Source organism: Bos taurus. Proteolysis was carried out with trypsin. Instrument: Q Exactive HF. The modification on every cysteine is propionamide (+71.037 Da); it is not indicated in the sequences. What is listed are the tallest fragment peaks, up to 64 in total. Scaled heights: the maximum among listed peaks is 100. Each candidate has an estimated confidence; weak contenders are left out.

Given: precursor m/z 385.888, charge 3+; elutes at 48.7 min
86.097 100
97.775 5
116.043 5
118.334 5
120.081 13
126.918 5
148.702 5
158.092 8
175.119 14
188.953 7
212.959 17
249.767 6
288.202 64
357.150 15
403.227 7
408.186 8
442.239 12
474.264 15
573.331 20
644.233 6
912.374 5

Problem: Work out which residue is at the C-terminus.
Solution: R, arginine.

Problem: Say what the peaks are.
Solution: 175.119 (y1), 288.202 (y2), 403.227 (y3), 474.264 (y4), 573.331 (y5), 357.150 (b4), 158.092 (y1-NH3), 86.097 (imm(L/I))

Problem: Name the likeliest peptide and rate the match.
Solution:
- NGGQILVADLR | very strong, 99%

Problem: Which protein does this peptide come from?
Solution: Protein SEC13 homolog (SEC13, Q3ZCC9), residues 44 to 54.

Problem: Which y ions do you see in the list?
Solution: y1, y2, y3, y4 and y5.